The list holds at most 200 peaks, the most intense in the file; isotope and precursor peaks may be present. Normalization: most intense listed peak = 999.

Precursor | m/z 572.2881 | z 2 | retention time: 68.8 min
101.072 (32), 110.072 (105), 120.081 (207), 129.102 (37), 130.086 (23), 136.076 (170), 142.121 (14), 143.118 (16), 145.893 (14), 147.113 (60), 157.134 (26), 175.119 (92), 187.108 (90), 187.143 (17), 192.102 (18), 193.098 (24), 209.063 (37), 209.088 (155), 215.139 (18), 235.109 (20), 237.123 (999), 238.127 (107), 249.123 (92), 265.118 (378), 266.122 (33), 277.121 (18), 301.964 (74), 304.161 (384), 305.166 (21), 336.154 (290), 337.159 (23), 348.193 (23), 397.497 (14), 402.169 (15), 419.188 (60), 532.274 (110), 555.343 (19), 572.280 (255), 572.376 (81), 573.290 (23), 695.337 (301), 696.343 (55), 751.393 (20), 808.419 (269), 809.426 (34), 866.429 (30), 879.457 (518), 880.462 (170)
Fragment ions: y1 +R at 175.119, y2 +E at 304.161, y3 +D at 419.188, y4 +L at 532.274, y5 +Y at 695.337, y6 +L at 808.419, y7 +A at 879.457, b2 +TY at 265.118, b3 +A at 336.154, a2 at 237.123, int(YA) at 235.109, int(YAL) at 348.193, imm. Y at 136.076, a2 iso1 at 238.127, b2 iso1 at 266.122, y2 iso1 at 305.166, b3 iso1 at 337.159, y5 iso1 at 696.343, y6 iso1 at 809.426, y7 iso1 at 880.462
Interpretation: TYALYLDER
Conf.: high
Modifications: none
Formula: C52H78N12O17
Explained intensity: 73%
Bonds covered: 7 of 8
Precursor neutral mass: 1142.562 Da
Order not fixed by the main ion series: T1-Y2

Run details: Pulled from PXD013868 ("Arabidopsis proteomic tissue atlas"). The sample was taken from Arabidopsis thaliana. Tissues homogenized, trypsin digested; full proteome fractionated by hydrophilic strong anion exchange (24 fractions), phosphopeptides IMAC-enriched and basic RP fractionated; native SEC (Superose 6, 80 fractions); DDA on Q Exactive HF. Conditions of this sample: strain: Columbia-0; genotype: wild type. Enzymatic digestion was performed using trypsin. Instrument: Q Exactive HF (fragmentation by HCD).